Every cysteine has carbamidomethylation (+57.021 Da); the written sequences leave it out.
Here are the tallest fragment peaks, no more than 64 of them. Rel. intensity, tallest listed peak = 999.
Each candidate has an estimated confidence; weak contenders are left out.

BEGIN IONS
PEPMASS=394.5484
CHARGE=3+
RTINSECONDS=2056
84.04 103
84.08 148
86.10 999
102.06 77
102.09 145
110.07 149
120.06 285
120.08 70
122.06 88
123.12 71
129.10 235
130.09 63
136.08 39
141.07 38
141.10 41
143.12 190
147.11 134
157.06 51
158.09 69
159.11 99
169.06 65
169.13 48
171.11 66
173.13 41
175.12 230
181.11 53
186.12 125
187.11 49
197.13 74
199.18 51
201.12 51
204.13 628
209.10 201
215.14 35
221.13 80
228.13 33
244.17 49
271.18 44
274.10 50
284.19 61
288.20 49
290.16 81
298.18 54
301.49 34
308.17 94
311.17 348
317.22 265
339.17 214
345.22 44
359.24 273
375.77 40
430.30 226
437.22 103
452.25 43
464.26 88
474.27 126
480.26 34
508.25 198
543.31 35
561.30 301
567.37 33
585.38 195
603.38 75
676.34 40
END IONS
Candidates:
* HAVEALSDALR [99%]
Modifications: none | Molecular formula: C50H84N16O17 | Theoretical neutral mass: 1180.6200 Da | Precursor error: +2.8 ppm | Share of listed intensity explained: 48% | Backbone bonds with an ion: 9 of 10 | Measured neutral mass: 1180.623 Da
Peaks accounted for: immonium E-H2O (84.04) | immonium L/I (86.10) | immonium E (102.06) | immonium H (110.07) | int(AV-CO) (143.12) | y1-NH3 (158.09) | int(AV) (171.11) | int(LS-CO) (173.13) | y1 (175.12) | a2 (181.11) | int(LS) (201.12) | b2 (209.10) | y2-NH3 (271.18) | int(SDA) (274.10) | y2 (288.20) | b3-H2O (290.16) | b3 (308.17) | b6^2 (311.17) | y3 (359.24) | b4 (437.22) | y4 (474.27) | a5 (480.26) | b5 (508.25) | y5 (561.30)

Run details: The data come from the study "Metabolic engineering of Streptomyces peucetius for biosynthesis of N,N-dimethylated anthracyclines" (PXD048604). The biological material was derived from Streptomyces peucetius subsp. caesius. The proteins were cleaved with trypsin. Fragmentation: HCD; instrument: Q Exactive HF.